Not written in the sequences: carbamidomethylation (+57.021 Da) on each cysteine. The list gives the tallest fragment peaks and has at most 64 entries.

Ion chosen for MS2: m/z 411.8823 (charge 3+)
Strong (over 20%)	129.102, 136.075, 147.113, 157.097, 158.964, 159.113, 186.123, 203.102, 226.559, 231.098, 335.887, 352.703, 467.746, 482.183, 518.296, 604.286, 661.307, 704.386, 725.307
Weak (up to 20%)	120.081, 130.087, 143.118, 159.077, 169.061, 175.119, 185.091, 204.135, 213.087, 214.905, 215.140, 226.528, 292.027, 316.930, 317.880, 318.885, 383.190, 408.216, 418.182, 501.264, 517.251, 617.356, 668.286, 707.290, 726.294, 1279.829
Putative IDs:
* EGLTESVGKEGK - confident, 99%
Chemical formula: C51H88N14O21; Monoisotopic mass: 1232.6248 Da; Bonds covered: 6 of 11; Protein match: FAD-binding PCMH-type domain-containing protein (FOMPIDRAFT_1021929, S8FSP5); Measured neutral mass: 1232.625 Da
Explained peaks: 129.102 is y_1-H2O, 130.087 is y_1-NH3, 147.113 is y_1, 159.077 is a_2, 169.061 is b_2-H2O, 186.123 is y_2-H2O, 204.135 is y_2, 352.703 is y_7++, 383.190 is b_4-H2O, 408.216 is y_8-H2O++, 467.746 is y_9++, 501.264 is y_5-NH3, 518.296 is y_5, 617.356 is y_6, 704.386 is y_7

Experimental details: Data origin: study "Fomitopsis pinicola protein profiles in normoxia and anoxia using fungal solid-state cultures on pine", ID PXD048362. The origin of the sample is Fomitopsis pinicola. The protein sample was treated with trypsin for digestion. Acquisition instrument: Orbitrap Exploris 480.